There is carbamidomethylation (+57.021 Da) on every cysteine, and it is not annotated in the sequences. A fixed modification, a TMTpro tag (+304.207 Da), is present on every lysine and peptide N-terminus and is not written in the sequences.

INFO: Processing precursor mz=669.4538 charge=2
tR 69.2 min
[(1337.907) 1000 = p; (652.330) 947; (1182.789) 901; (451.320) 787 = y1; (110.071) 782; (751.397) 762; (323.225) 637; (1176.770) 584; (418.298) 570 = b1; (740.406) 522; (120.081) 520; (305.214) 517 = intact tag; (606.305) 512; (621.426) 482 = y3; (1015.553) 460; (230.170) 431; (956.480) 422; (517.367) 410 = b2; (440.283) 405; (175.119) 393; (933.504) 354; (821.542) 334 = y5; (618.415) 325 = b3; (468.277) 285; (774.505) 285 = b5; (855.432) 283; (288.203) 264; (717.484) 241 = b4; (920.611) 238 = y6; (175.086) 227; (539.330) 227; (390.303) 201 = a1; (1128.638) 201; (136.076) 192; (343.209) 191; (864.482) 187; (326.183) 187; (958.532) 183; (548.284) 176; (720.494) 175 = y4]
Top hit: LVTVGIK
Confidence: very strong
Chemical formula: C50[13C]14H114N10[15N]4O15
Share of listed intensity explained: 33%
Bonds covered: 6 of 6
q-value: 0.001
Probable co-eluting peptide: SMEVLSVTDGGSPVPAR (3+, m/z 669.36): y1 175.119, y3 343.209, y5 539.330, b3 652.330, y8 740.406, b4 751.397, y9 855.432, b5 864.482, y10 956.480

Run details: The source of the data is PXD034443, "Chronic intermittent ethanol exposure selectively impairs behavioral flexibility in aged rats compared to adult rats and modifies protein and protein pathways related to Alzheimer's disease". Species: Rattus norvegicus. Young adult (8 weeks) and aged (70 weeks) rats received ethanol or water by gavage every other day ten times, then were tested for spatial memory and behavioral flexibility. Hippocampal proteomes and phosphoproteomes were compared between ethanol- and water-treated rats within each age group using TMTpro multiplexing, with one plex per age group fractionated into many runs. Experimental condition: material: hippocampus; time: young adult (8 weeks old at start); tmt mix: ethanol gavage and water gavage rats; fraction: 22. Protein cleavage by trypsin. The peptides were measured on Q Exactive HF.